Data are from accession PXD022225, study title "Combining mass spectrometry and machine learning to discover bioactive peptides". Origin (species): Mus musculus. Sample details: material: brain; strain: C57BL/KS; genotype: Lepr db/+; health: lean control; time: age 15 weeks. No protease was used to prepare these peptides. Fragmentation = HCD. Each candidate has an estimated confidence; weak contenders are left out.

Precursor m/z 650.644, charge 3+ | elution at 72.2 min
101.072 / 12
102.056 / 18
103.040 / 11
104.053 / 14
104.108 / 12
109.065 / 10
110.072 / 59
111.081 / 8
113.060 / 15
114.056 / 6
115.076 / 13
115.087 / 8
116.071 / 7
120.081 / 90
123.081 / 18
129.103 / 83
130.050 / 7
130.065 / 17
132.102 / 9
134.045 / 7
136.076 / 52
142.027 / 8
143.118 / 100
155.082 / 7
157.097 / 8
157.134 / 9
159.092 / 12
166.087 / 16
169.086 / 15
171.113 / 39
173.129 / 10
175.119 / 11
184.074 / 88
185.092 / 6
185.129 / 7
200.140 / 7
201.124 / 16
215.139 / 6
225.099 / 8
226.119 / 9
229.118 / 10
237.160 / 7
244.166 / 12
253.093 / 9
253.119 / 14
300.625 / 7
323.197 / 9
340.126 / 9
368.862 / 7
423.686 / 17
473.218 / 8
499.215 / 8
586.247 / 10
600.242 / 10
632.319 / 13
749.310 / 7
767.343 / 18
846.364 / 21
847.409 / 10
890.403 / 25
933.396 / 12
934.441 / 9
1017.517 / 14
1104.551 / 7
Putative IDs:
1) AVFLRDWESPYSHDLD - 90%
Chemical formula: C89H124N22O28; Calculated mass: 1948.8955 Da; Explained intensity: 49%; Bonds covered: 7 of 15; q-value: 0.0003; Precursor neutral mass: 1948.910 Da; Residues whose order the peaks leave open: A1-V2, F3-E8, H13-L15
Explained peaks: 102.056 [immonium E], 110.072 [immonium H], 120.081 [immonium F], 134.045 [y1], 136.076 [immonium Y], 143.118 [a2], 157.097 [int SP-CO], 159.092 [immonium W], 171.113 [b2], 185.092 [int SP], 225.099 [int SH], 229.118 [y2-H2O], 253.093 [int HD], 340.126 [int SHD], 423.686 [y7 2+], 499.215 [y4], 586.247 [y5], 600.242 [int PYSHD], 749.310 [y6], 846.364 [y7], 890.403 [y14 2+], 933.396 [y8], 1017.517 [b8], 1104.551 [b9]